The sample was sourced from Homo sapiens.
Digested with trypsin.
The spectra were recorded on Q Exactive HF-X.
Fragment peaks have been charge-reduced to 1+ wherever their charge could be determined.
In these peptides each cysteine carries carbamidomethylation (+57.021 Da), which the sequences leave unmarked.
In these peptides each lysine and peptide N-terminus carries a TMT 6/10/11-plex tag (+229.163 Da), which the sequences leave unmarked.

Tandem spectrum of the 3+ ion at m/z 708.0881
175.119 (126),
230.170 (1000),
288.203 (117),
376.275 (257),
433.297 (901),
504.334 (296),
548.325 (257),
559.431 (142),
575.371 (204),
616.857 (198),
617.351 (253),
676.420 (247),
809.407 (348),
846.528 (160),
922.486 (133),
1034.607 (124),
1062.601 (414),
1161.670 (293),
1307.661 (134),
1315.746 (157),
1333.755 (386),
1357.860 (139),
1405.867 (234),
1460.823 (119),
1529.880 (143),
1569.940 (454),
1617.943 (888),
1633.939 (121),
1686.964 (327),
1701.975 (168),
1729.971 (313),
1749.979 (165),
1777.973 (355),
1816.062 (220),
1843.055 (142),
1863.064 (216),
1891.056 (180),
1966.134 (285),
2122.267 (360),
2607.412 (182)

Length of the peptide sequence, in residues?
A total of 14 residues.

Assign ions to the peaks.
376.275 (y(1) +K) | 433.297 (y(2) +G) | 504.334 (y(3) +A) | 575.371 (y(4) +A) | 676.420 (y(5) +T) | 846.528 (b(3) +QMK) | 1062.601 (b(5) +SE) | 1161.670 (b(6) +V) | 616.857 (b(7)^2+ +A) | 1333.755 (b(8) +T) | 1315.746 (b(8)-H2O) | 1529.880 (b(10)-H2O) | 1034.607 (a(5)) | 230.170 (intact tag)

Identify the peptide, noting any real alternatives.
- QMKSEVATLTAAGK	99%

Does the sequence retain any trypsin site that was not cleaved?
Missed after K3; count 1.

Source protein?
ATP synthase F(1) complex subunit gamma, mitochondrial (ATP5F1C, P36542), residues 113 to 126.

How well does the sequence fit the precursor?
Error in ppm: -0.5 (calculated m/z 708.0885).